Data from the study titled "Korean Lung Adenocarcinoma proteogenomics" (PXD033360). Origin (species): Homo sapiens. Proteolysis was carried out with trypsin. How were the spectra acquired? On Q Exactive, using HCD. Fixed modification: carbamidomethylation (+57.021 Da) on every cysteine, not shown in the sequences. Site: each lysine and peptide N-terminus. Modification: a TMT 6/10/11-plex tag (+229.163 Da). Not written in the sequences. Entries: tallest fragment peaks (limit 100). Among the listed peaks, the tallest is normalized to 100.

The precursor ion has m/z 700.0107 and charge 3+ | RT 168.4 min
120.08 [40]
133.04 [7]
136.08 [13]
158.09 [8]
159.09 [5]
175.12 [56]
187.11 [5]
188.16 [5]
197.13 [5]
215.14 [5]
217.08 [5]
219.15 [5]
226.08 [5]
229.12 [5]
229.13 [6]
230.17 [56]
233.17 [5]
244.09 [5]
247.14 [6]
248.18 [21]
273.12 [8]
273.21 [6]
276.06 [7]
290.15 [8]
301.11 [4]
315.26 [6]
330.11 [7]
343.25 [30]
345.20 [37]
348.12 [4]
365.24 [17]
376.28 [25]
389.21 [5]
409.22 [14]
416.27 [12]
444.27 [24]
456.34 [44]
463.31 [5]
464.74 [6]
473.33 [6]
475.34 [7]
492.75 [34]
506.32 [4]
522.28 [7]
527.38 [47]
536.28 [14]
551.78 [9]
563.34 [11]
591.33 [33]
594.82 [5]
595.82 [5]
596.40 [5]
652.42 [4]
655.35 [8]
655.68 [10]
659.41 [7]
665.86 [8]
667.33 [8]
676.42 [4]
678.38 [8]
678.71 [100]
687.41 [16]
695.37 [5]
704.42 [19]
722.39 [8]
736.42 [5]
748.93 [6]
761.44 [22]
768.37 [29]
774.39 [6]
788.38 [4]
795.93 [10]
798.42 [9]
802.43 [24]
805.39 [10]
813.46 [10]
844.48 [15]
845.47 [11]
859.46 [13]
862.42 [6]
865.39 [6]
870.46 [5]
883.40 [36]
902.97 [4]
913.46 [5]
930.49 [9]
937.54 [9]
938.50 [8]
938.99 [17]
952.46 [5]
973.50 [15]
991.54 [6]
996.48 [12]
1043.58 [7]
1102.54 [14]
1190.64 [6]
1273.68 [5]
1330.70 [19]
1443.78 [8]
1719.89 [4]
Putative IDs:
- LLACDGNEIDTMFVDR (prob. 0.99)
Explained intensity: 40%
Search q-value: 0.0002
Source protein: Phosphatidylserine lipase ABHD16A (ABHD16A, O95870)
Organism: Homo sapiens
Peak annotations:
ion	m/z
cleaved tag	230.17
y1	175.12
b3	527.38
b2	456.34
immonium F	120.08
y7	883.40
b1	343.25
y6	768.37
b5	802.43
b4	687.41
b7	973.50
y4	536.28
b8	1102.54
b6	859.46
y8	996.48
y2-NH3	273.12
y2	290.15
y5	667.33
y1-NH3	158.09
internal DTM-H2O	330.11
a4	659.41
immonium C(cam)	133.04
a1	315.26
y7-H2O	865.39
y3	389.21
internal DTM	348.12
internal GNE	301.11